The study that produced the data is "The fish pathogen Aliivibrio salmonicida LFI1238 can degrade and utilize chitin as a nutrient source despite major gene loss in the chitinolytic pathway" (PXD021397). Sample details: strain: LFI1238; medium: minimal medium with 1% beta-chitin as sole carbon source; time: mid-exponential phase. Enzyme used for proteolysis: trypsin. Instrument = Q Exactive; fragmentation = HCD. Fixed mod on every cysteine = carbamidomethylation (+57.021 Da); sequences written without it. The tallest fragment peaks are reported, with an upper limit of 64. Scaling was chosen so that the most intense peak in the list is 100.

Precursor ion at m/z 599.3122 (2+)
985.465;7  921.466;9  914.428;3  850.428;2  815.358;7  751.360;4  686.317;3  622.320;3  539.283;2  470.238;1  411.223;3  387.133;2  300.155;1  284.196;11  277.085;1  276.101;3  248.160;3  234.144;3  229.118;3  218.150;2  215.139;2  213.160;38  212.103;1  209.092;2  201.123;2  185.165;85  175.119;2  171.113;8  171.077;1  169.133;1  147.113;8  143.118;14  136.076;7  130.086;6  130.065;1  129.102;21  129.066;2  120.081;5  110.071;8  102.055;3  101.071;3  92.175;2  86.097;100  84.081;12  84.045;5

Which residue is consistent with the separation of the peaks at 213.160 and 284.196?
The residue matching the gap of 71.036 is alanine (A), residue mass 71.037.

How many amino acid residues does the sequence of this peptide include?
It has 10 residues.

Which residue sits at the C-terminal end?
The residue is lysine (K).

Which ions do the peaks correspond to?
ion	m/z
y1+ +K	147.113
y2+ +T	248.160
y3+ +Y	411.223
y4+ +Q	539.283
y5+ +M(ox)	686.317
y6+ +E	815.358
y7+ +V	914.428
y8+ +A	985.465
b2+ +IV	213.160
b3+ +A	284.196
y1-H2O+	129.102
y1-NH3+	130.086
y5-CH4SO+	622.320
y6-CH4SO+	751.360
y7-CH4SO+	850.428
y8-CH4SO+	921.466
a2+	185.165
int(VA-CO)	143.118
int(VA)	171.113
int(VE-CO)	201.123
int(VE)	229.118
int(M(ox)Q)	276.101
int(EM(ox))	277.085
int(AVE)	300.155
imm(E-H2O)	84.045
imm(K-NH3)	84.081
imm(L/I)	86.097
imm(Q)	101.071
imm(E)	102.055
imm(Y)	136.076

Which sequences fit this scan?
1. IVAVEM(ox)QYTK: 0.99

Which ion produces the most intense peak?
The peak at m/z 86.097 comes from imm(L/I), that is, the immonium ion of leucine or isoleucine.